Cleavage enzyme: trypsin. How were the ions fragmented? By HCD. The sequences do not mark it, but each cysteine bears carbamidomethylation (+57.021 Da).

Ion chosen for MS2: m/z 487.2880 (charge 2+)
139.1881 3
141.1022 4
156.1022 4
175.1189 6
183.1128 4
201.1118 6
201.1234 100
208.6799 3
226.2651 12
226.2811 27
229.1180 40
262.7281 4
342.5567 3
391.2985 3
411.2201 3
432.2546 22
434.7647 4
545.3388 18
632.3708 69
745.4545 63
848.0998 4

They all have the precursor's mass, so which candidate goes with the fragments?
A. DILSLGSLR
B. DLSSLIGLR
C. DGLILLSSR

Candidate A: DILSLGSLR.

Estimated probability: 0.99
Matched peaks:
175.1189 → y1
201.1234 → a2
229.1180 → b2
411.2201 → b4-H2O
432.2546 → y4
545.3388 → y5
632.3708 → y6
745.4545 → y7